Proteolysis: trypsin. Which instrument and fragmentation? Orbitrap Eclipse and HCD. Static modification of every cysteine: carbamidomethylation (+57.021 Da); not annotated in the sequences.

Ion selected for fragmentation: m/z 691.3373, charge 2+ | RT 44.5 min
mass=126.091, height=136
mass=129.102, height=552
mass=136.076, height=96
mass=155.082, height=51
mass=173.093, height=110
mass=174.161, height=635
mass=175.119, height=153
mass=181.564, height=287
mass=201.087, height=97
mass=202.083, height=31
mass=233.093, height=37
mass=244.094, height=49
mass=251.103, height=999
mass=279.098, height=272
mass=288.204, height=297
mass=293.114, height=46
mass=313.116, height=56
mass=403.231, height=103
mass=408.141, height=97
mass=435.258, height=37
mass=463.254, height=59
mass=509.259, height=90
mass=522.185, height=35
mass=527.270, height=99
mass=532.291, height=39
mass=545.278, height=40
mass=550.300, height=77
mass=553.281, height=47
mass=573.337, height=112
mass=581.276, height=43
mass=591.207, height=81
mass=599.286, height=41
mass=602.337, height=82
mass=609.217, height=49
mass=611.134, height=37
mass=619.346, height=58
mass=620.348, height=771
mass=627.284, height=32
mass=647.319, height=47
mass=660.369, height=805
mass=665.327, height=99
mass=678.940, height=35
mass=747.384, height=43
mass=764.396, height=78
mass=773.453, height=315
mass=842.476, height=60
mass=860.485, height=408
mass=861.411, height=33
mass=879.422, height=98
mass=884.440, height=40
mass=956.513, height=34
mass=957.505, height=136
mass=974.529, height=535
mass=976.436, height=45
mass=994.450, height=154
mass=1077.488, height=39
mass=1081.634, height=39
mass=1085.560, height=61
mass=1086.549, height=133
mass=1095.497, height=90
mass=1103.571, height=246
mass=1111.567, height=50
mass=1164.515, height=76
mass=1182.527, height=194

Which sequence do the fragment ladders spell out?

From precursor m/z 691.3373 and charge 2+, the neutral mass comes to 1380.660 Da.

y series, reading in from the C-terminus, initial value water plus a proton (19.018):
y1 175.119: +156.101 = R
y2 288.204: +113.085 = L/I
y3 403.231: +115.027 = D
y? 573.337: +170.106 = a gap consistent with A + V, or G + L/I
y? 660.369: +87.032 = S
y? 773.453: +113.084 = L/I
y? 860.485: +87.032 = S
y? 974.529: +114.044 = N
y? 1103.571: +129.042 = E
Remainder from the last y ion to MH+: 278.10 = a gap consistent with D + Y, or F + M

The b ladder begins at 1.007 (a proton) and is read from the N-terminus:
b2 279.098: +278.091 = a gap consistent with D + Y, or F + M, or M + M(+15.99)
b3 408.141: +129.043 = E
b4 522.185: +114.044 = N
b5 609.217: +87.032 = S

What the steps support is <278.091>ENSLS<170.106>DLR; they leave the rest open. I and L are not distinguished.

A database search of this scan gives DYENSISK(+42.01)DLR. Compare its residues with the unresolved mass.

278.091 Da is DY, whose residues add up to 278.090.
170.106 Da is K(+42.01), whose residues add up to 170.106.
Total: 1380.652 Da calculated, 1380.660 Da from the precursor.

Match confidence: confident
Fragment ions: 126.091 -> immonium K(ac)-NH3 | 136.076 -> immonium Y | 175.119 -> y_1 | 202.083 -> int. NS | 244.094 -> int. EN | 251.103 -> a_2 | 279.098 -> b_2 | 288.204 -> y_2 | 293.114 -> int. YE | 403.231 -> y_3 | 408.141 -> b_3 | 522.185 -> b_4 | 573.337 -> y_4 | 591.207 -> b_5-H2O | 609.217 -> b_5 | 660.369 -> y_5 | 773.453 -> y_6 | 842.476 -> y_7-H2O | 860.485 -> y_7 | 956.513 -> y_8-H2O | 957.505 -> y_8-NH3 | 974.529 -> y_8 | 1085.560 -> y_9-H2O | 1086.549 -> y_9-NH3 | 1103.571 -> y_9